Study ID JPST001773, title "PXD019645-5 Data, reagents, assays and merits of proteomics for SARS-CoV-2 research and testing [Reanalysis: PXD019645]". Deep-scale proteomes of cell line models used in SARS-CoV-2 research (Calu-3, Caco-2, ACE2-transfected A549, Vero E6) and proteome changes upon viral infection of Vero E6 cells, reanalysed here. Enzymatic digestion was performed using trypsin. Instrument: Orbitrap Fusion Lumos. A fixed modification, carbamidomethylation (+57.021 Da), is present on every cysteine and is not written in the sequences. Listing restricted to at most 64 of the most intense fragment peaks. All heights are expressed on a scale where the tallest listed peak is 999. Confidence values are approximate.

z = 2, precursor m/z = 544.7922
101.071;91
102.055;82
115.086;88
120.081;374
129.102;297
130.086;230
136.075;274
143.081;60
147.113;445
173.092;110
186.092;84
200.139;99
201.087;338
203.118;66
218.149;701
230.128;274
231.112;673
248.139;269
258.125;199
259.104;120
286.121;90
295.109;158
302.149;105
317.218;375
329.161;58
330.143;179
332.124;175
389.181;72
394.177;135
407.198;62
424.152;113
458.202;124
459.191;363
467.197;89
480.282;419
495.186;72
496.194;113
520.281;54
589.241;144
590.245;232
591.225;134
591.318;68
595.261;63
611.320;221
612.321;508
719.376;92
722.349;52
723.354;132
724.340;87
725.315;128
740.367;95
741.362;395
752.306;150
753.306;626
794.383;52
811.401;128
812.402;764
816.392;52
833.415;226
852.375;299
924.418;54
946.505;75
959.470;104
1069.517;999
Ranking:
1. AALNQALEMK (confidence 0.90)
Theoretical neutral mass: 1087.5696 Da; Precursor error: +0.2 ppm; Intensity explained: 15%
Labelled peaks:
101.071;91 = immonium Q
102.055;82 = immonium E
115.086;88 = a2+
120.081;374 = unassigned
129.102;297 = y1-H2O+
130.086;230 = y1-NH3+
136.075;274 = unassigned
143.081;60 = b2+
147.113;445 = y1+
173.092;110 = unassigned
186.092;84 = unassigned
200.139;99 = unassigned
201.087;338 = unassigned
203.118;66 = unassigned
218.149;701 = unassigned
230.128;274 = unassigned
231.112;673 = unassigned
248.139;269 = unassigned
258.125;199 = unassigned
259.104;120 = unassigned
286.121;90 = unassigned
295.109;158 = unassigned
302.149;105 = unassigned
317.218;375 = unassigned
329.161;58 = unassigned
330.143;179 = unassigned
332.124;175 = unassigned
389.181;72 = y3-H2O+
394.177;135 = unassigned
407.198;62 = y3+
424.152;113 = unassigned
458.202;124 = unassigned
459.191;363 = unassigned
467.197;89 = unassigned
480.282;419 = unassigned
495.186;72 = unassigned
496.194;113 = unassigned
520.281;54 = y4+
589.241;144 = unassigned
590.245;232 = unassigned
591.225;134 = unassigned
591.318;68 = y5+
595.261;63 = unassigned
611.320;221 = unassigned
612.321;508 = unassigned
719.376;92 = y6+
722.349;52 = unassigned
723.354;132 = unassigned
724.340;87 = unassigned
725.315;128 = unassigned
740.367;95 = unassigned
741.362;395 = unassigned
752.306;150 = unassigned
753.306;626 = unassigned
794.383;52 = unassigned
811.401;128 = unassigned
812.402;764 = unassigned
816.392;52 = y7-NH3+
833.415;226 = y7+
852.375;299 = unassigned
924.418;54 = unassigned
946.505;75 = y8+
959.470;104 = unassigned
1069.517;999 = unassigned